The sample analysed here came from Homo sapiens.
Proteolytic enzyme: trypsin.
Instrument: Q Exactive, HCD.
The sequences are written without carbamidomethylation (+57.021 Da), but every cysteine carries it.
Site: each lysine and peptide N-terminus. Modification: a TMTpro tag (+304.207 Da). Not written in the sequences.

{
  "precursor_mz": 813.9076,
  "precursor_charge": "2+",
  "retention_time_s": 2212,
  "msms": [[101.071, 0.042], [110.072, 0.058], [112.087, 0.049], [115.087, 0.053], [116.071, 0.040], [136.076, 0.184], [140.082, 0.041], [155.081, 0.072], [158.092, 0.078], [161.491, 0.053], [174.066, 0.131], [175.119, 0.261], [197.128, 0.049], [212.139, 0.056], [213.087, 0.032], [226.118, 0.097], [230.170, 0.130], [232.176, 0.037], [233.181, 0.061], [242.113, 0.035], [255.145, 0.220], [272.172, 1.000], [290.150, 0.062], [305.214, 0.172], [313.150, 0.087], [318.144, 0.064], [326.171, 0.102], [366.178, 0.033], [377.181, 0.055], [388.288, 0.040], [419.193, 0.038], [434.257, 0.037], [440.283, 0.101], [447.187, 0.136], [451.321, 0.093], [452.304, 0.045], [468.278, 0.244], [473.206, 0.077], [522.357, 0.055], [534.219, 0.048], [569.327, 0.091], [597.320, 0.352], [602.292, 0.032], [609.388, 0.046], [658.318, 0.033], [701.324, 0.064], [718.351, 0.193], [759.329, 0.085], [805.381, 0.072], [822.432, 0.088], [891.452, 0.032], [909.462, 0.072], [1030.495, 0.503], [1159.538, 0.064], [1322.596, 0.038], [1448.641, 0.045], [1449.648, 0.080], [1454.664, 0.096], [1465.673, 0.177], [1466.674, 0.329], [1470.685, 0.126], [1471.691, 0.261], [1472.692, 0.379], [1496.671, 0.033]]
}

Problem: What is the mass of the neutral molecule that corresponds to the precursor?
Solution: Evaluating 2 × (m/z − 1.00728) gives 1625.801 Da.

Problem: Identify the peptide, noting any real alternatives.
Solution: YEPQSPGYEPR, probability 0.99

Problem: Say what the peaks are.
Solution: imm. Q at 101.07; imm. R-NH3 at 112.09; imm. Y at 136.08; int. PG at 155.08; y1-NH3 at 158.09; y1 at 175.12; int. PQ at 226.12; int. SPG at 242.11; y2-NH3 at 255.15; y2 at 272.17; whole tag at 305.21; int. PQS at 313.15; int. PGY at 318.14; a1 at 440.28; int. PGYE at 447.19; b1 at 468.28; a2 at 569.33; b2 at 597.32; y6-NH3 at 701.32; y6 at 718.35; y7 at 805.38; b4 at 822.43; b5-H2O at 891.45; b5 at 909.46; y9 at 1030.50; y10 at 1159.54

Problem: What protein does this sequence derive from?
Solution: Zinc finger protein 768 (ZNF768, Q9H5H4), residues 121 to 131.

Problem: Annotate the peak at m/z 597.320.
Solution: m/z 597.320 = b2; the first 2 residues (YE), charge 1+.

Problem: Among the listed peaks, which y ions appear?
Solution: y1, y2, y6, y7, y9 and y10.